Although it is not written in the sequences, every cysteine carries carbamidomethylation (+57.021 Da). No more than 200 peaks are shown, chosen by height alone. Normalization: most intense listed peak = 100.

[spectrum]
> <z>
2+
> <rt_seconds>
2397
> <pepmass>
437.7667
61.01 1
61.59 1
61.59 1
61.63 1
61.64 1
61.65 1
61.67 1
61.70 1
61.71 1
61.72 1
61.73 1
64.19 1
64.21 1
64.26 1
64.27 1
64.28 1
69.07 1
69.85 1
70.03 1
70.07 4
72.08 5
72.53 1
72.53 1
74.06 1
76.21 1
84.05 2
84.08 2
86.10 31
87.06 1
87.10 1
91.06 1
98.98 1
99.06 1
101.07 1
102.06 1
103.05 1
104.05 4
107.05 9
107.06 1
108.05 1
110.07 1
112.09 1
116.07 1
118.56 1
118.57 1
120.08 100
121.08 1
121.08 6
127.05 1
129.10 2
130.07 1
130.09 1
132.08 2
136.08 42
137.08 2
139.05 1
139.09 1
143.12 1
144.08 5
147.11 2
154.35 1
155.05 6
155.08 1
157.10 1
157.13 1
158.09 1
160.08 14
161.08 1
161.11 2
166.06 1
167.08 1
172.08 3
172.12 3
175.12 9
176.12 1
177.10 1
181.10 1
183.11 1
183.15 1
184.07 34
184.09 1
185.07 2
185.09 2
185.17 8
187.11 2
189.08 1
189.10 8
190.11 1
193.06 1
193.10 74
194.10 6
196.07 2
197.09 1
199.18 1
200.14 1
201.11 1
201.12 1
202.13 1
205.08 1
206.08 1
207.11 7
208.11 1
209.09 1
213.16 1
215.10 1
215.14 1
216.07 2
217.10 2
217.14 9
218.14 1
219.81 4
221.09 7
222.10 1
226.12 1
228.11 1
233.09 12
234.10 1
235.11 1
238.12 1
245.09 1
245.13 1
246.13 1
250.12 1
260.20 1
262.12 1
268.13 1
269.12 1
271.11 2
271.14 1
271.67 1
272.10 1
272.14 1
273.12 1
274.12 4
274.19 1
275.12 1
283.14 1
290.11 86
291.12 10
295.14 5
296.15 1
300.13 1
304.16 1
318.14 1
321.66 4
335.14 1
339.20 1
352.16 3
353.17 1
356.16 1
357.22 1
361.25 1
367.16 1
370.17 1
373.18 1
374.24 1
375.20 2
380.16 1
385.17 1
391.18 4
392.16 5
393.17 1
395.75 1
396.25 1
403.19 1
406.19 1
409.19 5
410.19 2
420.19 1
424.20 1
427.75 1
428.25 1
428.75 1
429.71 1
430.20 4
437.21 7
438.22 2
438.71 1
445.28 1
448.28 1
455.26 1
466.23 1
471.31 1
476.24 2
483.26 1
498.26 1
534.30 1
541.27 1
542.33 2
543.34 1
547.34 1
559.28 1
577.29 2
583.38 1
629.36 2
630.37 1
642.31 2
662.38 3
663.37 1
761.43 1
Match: IVDVSTIK 0.90
Modifications: none; Formula: C39H71N9O13; Calculated monoisotopic mass: 873.5171 Da; Share of listed intensity explained: 9%; Cleavages seen: 7 of 7; From protein: Probable oligoribonuclease (CG10214, Q9VCI0); Order taken from the database: none
Annotated peaks: 86.10 is Imm-L/I, 185.17 is a2, 72.08 is Imm-V, 662.38 is y6, 147.11 is y1, 84.08 is Imm-K-NH3, 129.10 is y1-H2O, 87.10 is Imm-L/I iso1, 130.09 is y1-NH3, 260.20 is y2, 213.16 is b2, 74.06 is Imm-T, 547.34 is y5, 448.28 is y4, 663.37 is y6 iso1, 761.43 is y7, 361.25 is y3

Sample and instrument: Biological source: Drosophila melanogaster. Sample conditions: material: flight muscle. Proteolysis: trypsin. Instrument = Q Exactive HF; fragmentation = HCD.